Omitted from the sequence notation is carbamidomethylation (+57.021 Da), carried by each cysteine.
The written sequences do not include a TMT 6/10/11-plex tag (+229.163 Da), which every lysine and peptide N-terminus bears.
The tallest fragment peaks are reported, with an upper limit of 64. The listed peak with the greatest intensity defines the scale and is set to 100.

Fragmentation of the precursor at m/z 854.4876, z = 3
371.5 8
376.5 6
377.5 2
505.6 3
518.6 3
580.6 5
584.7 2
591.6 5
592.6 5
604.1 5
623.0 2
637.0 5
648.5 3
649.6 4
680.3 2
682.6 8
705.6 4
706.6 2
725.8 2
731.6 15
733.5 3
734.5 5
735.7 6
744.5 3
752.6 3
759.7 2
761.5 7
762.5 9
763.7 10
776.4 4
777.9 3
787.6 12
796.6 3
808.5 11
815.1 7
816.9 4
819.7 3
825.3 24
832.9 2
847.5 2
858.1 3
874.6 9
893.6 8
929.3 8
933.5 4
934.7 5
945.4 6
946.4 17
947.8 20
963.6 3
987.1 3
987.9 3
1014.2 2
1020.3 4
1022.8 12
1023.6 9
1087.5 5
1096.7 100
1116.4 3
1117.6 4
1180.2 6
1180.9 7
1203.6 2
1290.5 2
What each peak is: 680.3 (b10^2+), 705.6 (y4), 706.6 (y4 iso1), 744.5 (b11^2+), 776.4 (y5), 796.6 (b5), 808.5 (b12^2+), 815.1 (y13^2+), 847.5 (y6), 858.1 (b13^2+), 874.6 (y14-H2O^2+), 893.6 (b14^2+), 933.5 (b6), 946.4 (y7)
Assignment: LIQPDHPQ[Deamidated]ISQQVAASLEK, 70% or LIQPDHPQISQ[Deamidated]QVAASLEK, 15% or LIQPDHPQISQQ[Deamidated]VAASLEK, 5%
The fragments leave the site open.
Source protein: Probable E3 ubiquitin-protein ligase HERC4 (HERC4, Q5GLZ8)

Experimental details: The sample comes from Homo sapiens. The sample: run type: fraction series; material: hiPSC-derived pancreatic endocrine cells and adult pancreatic islets (mixed in TMT pool); extract: basic pH reversed-phase peptide fraction. Digestion enzyme: trypsin. Mass spectrometer Orbitrap Fusion, fragmentation CID. Fragments were measured at unit resolution, so match them within 0.5 m/z.